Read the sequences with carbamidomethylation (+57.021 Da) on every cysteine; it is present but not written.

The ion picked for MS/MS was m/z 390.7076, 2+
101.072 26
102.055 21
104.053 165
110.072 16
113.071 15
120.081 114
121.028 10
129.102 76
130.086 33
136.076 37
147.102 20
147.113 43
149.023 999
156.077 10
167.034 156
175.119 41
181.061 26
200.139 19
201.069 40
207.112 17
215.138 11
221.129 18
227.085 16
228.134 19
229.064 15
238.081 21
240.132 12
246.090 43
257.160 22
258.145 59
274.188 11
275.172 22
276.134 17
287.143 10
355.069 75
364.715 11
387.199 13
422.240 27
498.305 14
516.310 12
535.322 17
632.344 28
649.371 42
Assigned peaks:
147.113 y1 +K
275.172 y3 +GA
422.240 y4 +F
535.322 y5 +L
649.371 y6 +N
246.090 b2 +MN
129.102 y1-H2O
130.086 y1-NH3
200.139 y2-H2O
257.160 y3-H2O
258.145 y3-NH3
632.344 y6-NH3
229.064 b2-NH3
276.134 internal-FGA
104.053 imm M
120.081 imm F
Putative peptide: MNLFGAK
Match confidence: secure
Modified residues: none; Measured neutral mass: 779.401 Da; Order not fixed by the main ion series: G5-A6

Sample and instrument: Protein cleavage by trypsin. Instrument = Q Exactive HF; fragmentation = HCD.